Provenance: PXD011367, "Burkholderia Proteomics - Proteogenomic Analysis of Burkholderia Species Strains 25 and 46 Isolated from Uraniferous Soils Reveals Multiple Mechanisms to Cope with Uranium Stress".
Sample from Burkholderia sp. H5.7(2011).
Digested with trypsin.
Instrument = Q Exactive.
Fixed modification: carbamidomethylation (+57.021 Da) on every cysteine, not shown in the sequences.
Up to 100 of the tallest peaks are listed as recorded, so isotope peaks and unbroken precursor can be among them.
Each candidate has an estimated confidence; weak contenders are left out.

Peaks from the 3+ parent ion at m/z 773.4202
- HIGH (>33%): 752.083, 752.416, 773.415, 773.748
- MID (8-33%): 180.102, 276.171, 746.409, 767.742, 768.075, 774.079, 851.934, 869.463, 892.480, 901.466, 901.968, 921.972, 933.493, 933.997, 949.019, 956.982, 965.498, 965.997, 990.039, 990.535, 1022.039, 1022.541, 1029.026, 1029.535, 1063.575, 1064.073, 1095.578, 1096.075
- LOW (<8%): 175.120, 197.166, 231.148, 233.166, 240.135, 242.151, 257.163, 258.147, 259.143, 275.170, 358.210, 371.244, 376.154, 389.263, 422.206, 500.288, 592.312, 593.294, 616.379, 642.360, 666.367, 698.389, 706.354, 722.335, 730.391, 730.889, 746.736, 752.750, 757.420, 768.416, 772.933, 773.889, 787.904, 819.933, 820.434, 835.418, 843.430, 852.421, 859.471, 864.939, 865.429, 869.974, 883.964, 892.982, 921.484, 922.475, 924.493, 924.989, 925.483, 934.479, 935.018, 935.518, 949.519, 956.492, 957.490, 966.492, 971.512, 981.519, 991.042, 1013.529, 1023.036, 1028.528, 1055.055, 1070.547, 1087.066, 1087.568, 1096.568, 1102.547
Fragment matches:
| m/z | ion |
|---|---|
| 242.151 | IQ internal |
| 257.163 | y2-H2O |
| 258.147 | y2-NH3 |
| 259.143 | b2-NH3 |
| 275.170 | y2 |
| 276.171 | b2 |
| 358.210 | y3-CH4SO |
| 371.244 | b3-H2O |
| 389.263 | b3 |
| 422.206 | y3 |
| 500.288 | b4-NH3 |
| 592.312 | y5 |
| 616.379 | b5 |
| 642.360 | y6-CH4SO |
| 666.367 | y12²⁺ |
| 698.389 | y13-CH4SO²⁺ |
| 706.354 | y6 |
| 730.391 | y13²⁺ |
| 730.889 | y13²⁺ isotope |
| 752.083 | precursor-CH4SO³⁺ |
| 752.416 | precursor-CH4SO³⁺ isotope |
| 752.750 | precursor-CH4SO³⁺ 2nd isotope |
| 757.420 | b13²⁺ |
| 767.742 | precursor-NH3³⁺ |
| 768.075 | precursor-NH3³⁺ isotope |
| 768.416 | precursor-NH3³⁺ 2nd isotope |
| 773.415 | precursor³⁺ |
| 773.748 | precursor³⁺ isotope |
| 774.079 | precursor³⁺ 2nd isotope |
| 787.904 | y14²⁺ |
| 819.933 | y15-CH4SO²⁺ |
| 820.434 | y15-CH4SO²⁺ isotope |
| 843.430 | y15-NH3²⁺ |
| 851.934 | y15²⁺ |
| 859.471 | b7 |
| 869.463 | y16-CH4SO²⁺ |
| 883.964 | b16-NH3²⁺ |
| 892.480 | b16²⁺ |
| 892.982 | b16²⁺ isotope |
| 901.466 | y16²⁺ |
| 901.968 | y16²⁺ isotope |
| 933.493 | y17-CH4SO²⁺ |
| 933.997 | y17-CH4SO²⁺ isotope |
| 949.019 | b17²⁺ |
| 949.519 | b17²⁺ isotope |
| 956.492 | y17-H2O²⁺ |
| 956.982 | y17-NH3²⁺ |
| 957.490 | y17-NH3²⁺ isotope |
| 965.498 | y17²⁺ |
| 965.997 | y17²⁺ isotope |
| 966.492 | y17²⁺ 2nd isotope |
| 990.039 | y18-CH4SO²⁺ |
| 990.535 | y18-CH4SO²⁺ isotope |
| 991.042 | y18-CH4SO²⁺ 2nd isotope |
| 1013.529 | b18-H2O²⁺ |
| 1022.039 | y18²⁺ |
| 1022.541 | y18²⁺ isotope |
| 1023.036 | y18²⁺ 2nd isotope |
| 1063.575 | y19-CH4SO²⁺ |
| 1064.073 | y19-CH4SO²⁺ isotope |
| 1087.066 | y19-NH3²⁺ |
| 1087.568 | y19-NH3²⁺ isotope |
| 1095.578 | y19²⁺ |
| 1096.075 | y19²⁺ isotope |
| 1096.568 | y19²⁺ 2nd isotope |
Candidate sequences: {"KFIQVQDQVGRDVVNGLM(ox)QK": "confident, 99%"}
PTMs: oxidation on M18
Chemical formula: C100H168N30O31S
Intensity explained: 79%
Bonds covered: 14 of 19
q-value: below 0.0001
Precursor neutral mass: 2317.239 Da
Further peaks fit a co-eluting peptide: IM(ox)DVLGRPIDEAGPIESETTR, charge 3, m/z 772.39; its peaks: y1 175.120, b3 376.154, y5 593.294, y6 722.335, y7 835.418